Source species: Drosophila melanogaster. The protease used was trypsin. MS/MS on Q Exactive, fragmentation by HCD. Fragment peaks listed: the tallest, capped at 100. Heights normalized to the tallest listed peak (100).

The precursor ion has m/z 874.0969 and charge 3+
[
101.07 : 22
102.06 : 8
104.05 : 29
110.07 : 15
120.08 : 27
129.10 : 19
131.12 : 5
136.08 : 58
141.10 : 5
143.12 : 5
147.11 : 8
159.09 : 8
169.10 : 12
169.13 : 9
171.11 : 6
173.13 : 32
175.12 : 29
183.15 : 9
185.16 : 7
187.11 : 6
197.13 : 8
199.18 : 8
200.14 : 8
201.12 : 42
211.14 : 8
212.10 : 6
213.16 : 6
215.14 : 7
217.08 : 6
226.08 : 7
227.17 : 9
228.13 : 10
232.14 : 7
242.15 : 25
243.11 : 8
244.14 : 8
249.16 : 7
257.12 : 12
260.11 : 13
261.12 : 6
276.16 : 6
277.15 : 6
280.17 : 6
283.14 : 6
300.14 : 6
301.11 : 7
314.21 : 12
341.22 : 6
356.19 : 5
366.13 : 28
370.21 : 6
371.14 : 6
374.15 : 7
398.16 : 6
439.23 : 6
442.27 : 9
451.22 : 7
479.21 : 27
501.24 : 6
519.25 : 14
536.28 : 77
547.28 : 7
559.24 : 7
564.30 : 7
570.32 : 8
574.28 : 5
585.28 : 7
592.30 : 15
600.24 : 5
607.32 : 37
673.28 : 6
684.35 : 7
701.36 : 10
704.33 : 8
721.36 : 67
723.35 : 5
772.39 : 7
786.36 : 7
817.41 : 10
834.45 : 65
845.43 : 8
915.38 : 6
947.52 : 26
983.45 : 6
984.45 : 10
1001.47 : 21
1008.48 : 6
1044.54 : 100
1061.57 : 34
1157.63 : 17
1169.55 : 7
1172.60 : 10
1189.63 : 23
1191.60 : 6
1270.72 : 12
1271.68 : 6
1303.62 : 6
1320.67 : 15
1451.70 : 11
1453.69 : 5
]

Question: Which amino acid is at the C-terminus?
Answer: That is arginine (R).

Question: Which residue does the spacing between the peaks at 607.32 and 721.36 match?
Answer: The gap is 114.04, which matches asparagine (N), residue mass 114.04.

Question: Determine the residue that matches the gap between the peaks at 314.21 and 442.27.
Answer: Here the gap is 128.06, a match for glutamine (Q) with its residue mass of 128.06.

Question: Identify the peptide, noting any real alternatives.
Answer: SLLQQMADNPAMMQNLLNAPYTR [99%]

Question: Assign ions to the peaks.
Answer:
m/z 175.12: y1
m/z 276.16: y2
m/z 439.23: y3
m/z 536.28: y4
m/z 607.32: y5
m/z 721.36: y6
m/z 834.45: y7
m/z 947.52: y8
m/z 1061.57: y9
m/z 1189.63: y10
m/z 1320.67: y11
m/z 1451.70: y12
m/z 201.12: b2
m/z 314.21: b3
m/z 442.27: b4
m/z 570.32: b5
m/z 701.36: b6
m/z 1001.47: b9
m/z 1169.55: b11
m/z 519.25: y4-NH3
m/z 704.33: y6-NH3
m/z 817.41: y7-NH3
m/z 1044.54: y9-NH3
m/z 1172.60: y10-NH3
m/z 983.45: b9-H2O
m/z 984.45: b9-NH3
m/z 173.13: a2
m/z 141.10: internal PA-CO
m/z 169.10: internal PA
m/z 199.18: internal LL-CO
m/z 200.14: internal NL-CO
m/z 212.10: internal NP
m/z 227.17: internal LL
m/z 228.13: internal NL
m/z 242.15: internal LQ
m/z 243.11: internal QN
m/z 257.12: internal QQ
m/z 260.11: internal QM
m/z 261.12: internal PY
m/z 283.14: internal NPA
m/z 300.14: internal PAM
m/z 301.11: internal ADN
m/z 341.22: internal NLL
m/z 356.19: internal QNL
m/z 370.21: internal LQQ
m/z 374.15: internal MQN
m/z 398.16: internal ADNP
m/z 559.24: internal PAMMQ
m/z 673.28: internal PAMMQN
m/z 101.07: imm. Q
m/z 104.05: imm. M
m/z 136.08: imm. Y

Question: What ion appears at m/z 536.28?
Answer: m/z 536.28 is due to y4, that is, the last 4 residues (PYTR), charge 1+.

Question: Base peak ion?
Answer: m/z 1044.54: y9-NH3, the last 9 residues (NLLNAPYTR), charge 1+ after loss of ammonia.

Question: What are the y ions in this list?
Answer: y1, y2, y3, y4, y5, y6, y7, y8, y9, y10, y11 and y12.